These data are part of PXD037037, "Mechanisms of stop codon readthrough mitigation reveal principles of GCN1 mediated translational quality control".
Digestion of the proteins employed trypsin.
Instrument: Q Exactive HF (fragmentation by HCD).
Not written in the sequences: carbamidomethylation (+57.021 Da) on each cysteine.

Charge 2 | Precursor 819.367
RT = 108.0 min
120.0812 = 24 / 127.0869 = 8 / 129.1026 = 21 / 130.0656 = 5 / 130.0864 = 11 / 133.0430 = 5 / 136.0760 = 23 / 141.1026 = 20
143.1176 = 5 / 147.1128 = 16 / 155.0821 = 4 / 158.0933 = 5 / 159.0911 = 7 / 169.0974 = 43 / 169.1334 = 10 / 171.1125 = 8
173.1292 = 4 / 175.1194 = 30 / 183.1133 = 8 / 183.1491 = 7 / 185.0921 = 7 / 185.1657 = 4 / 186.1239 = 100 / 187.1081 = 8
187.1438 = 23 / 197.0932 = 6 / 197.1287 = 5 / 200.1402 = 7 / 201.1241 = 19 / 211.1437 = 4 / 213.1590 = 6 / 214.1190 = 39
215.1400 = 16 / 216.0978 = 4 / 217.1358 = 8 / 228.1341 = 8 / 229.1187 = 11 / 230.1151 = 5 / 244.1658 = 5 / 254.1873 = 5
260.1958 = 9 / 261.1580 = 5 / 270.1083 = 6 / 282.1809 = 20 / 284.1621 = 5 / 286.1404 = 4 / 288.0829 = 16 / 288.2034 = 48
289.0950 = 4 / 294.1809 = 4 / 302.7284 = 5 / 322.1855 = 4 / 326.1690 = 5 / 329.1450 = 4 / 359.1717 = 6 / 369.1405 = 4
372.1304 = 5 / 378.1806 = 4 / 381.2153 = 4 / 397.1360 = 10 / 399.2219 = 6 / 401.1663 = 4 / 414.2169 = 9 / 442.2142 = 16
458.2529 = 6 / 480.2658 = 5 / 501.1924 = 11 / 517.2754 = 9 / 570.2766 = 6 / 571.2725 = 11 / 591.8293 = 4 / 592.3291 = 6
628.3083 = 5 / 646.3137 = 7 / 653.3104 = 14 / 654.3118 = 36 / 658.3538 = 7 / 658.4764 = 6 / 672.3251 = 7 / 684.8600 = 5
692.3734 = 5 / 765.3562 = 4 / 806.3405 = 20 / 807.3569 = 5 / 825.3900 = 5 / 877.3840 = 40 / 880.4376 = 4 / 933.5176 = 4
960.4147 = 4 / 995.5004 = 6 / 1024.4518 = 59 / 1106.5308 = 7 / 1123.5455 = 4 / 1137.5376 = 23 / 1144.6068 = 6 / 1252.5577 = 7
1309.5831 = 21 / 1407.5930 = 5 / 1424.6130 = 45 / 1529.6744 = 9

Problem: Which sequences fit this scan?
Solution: NVDGDIFACENDLR
Reliability: 99%
Lower-ranked matches: nothing close

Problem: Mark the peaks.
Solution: 186.12 [a(2)], 1024.45 [y(8)], 288.20 [y(2)], 1424.61 [y(12)], 877.38 [y(7)], 214.12 [b(2)], 175.12 [y(1)], 120.08 [imm. F], 1137.54 [y(9)], 1309.58 [y(11)], 806.34 [y(6)], 201.12 [int. DI-CO], 288.08 [int. DGD], 229.12 [int. DI], 501.19 [b(5)], 517.28 [y(4)], 1252.56 [y(10)], 646.31 [y(5)], 197.09 [b(2)-NH3], 261.16 [int. IF], 628.31 [y(5)-H2O], 133.04 [imm. C(cam)], 1407.59 [y(12)-NH3], 158.09 [y(1)-NH3], 401.17 [int. DGDI], 369.14 [b(4)-NH3], 329.15 [b(3)], 286.14 [int. GDI]

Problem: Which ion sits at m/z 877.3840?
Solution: That's y(7) at m/z 877.3840, in other words the last 7 residues (ACENDLR), charge 1+.

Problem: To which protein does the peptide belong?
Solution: Large ribosomal subunit protein mL49 (mrpl-49, Q21939, Caenorhabditis elegans), residues 133 to 146.